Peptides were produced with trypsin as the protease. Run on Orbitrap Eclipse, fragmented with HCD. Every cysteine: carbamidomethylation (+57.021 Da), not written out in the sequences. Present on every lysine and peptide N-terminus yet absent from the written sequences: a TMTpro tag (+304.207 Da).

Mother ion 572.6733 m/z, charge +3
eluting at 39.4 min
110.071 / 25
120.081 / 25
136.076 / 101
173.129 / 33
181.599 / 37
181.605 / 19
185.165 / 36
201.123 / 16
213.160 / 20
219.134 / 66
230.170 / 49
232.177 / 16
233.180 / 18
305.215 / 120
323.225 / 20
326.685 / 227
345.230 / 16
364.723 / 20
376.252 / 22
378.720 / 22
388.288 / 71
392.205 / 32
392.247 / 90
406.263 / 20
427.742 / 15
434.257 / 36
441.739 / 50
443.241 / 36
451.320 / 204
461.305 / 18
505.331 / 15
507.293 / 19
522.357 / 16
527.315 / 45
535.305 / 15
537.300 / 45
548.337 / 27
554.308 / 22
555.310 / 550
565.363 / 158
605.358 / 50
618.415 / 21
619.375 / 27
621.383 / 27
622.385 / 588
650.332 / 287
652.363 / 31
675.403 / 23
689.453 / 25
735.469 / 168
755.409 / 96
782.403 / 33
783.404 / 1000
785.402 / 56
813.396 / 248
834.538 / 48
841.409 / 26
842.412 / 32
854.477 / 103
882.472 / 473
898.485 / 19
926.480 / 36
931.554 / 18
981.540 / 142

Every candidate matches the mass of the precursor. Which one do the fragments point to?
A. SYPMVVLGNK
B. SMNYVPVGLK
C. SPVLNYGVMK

Answer: A (SYPMVVLGNK).

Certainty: 0.99
Fragment assignments:
136.076,imm Y
185.165,internal-VL-CO
213.160,internal-VL
305.215,cleaved tag
392.247,b1
451.320,y1
527.315,a2
537.300,b2-H2O
548.337,y2-NH3
555.310,b2
565.363,y2
605.358,y3-NH3
622.385,y3
652.363,b3
735.469,y4
755.409,a4
783.404,b4
834.538,y5
854.477,a5
882.472,b5
981.540,b6